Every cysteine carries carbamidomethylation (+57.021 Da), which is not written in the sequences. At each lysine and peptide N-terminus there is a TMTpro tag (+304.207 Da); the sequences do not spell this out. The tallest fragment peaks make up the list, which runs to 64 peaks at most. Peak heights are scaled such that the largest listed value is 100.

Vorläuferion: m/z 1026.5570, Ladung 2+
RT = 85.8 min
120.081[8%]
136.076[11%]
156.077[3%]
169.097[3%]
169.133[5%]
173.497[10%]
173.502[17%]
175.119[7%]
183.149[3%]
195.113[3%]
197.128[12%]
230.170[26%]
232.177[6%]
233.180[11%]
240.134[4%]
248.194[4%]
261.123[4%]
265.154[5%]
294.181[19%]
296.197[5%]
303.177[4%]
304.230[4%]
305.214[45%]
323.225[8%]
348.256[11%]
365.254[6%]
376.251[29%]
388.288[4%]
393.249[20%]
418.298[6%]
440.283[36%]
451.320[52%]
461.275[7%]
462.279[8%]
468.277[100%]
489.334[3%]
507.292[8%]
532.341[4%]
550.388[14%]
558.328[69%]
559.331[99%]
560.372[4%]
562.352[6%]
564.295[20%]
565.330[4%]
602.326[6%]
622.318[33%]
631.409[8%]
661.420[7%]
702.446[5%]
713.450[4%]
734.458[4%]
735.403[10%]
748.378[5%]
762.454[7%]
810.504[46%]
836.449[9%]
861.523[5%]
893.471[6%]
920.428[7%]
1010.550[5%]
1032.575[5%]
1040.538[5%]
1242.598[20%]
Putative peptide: AMDLTGFSDPYVK, 0.90
Modifications: only the fixed ones | Molecular formula: C81[13C]14H148N16[15N]4O27S | Share of listed intensity explained: 33% | Cleavages seen: 11 of 12 | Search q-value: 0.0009 | From protein: Synaptotagmin-3 (Syt3, P40748) | Protein positions: 458-470 | Organism: Rattus norvegicus | Measured neutral mass: 2051.099 Da | Residues the ladder does not order: S8-D9
Annotation:
y1: 451.32
y4: 810.50
intact tag: 305.21
b3: 622.32
b1: 376.25
b9: 1242.60
y2: 550.39
a1: 348.26
immonium Y: 136.08
b4: 735.40
b5: 836.45
immonium F: 120.08
b2: 507.29
b6: 893.47
b7: 1040.54
y3: 713.45

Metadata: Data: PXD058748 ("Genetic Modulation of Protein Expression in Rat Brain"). Organism of origin: Rattus norvegicus. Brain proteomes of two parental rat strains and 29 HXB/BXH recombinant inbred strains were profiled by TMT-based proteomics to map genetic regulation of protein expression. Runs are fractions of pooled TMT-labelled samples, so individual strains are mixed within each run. Sample conditions: material: whole brain. The proteins were cleaved with trypsin. Which instrument and fragmentation? Orbitrap Fusion and HCD.